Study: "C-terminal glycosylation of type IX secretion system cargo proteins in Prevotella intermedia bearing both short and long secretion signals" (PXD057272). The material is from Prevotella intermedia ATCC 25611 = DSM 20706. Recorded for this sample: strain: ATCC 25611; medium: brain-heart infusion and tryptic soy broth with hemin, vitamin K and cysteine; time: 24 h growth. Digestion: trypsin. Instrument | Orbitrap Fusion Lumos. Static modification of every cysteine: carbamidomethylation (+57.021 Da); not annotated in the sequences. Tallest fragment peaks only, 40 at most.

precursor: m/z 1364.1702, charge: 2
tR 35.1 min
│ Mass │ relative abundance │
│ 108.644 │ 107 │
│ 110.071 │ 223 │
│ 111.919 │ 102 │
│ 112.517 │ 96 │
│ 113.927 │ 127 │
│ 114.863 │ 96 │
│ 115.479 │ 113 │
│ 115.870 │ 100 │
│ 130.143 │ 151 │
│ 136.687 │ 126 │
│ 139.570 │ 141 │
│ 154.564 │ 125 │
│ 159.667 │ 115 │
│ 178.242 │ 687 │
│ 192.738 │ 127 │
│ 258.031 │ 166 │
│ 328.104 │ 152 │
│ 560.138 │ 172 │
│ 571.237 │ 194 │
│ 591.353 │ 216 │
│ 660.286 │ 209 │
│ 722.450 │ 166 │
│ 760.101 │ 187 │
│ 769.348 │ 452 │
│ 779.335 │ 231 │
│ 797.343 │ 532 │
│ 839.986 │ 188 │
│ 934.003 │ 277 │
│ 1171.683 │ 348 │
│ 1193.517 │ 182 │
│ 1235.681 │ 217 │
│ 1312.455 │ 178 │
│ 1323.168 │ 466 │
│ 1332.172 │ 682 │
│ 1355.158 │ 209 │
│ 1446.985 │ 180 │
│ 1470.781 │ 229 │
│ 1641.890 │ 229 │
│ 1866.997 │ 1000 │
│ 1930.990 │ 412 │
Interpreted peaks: 591.353 = y5, 1235.681 = y10, 1930.990 = y17, 660.286 = b7, 797.343 = b8 +H, 1171.683 = y10-CH4SO, 1866.997 = y17-CH4SO, 571.237 = b6-H2O, 779.335 = b8-H2O, 769.348 = a8, 1332.172 = prec-CH4SO^2, 1355.158 = prec-H2O^2, 110.071 = Imm-H
Ranking:
1) EATTDAAHPEGISPDVELM[+15.9949]RPYIAK, 60%
2) something else, 40%
Observed mass: 2726.326 Da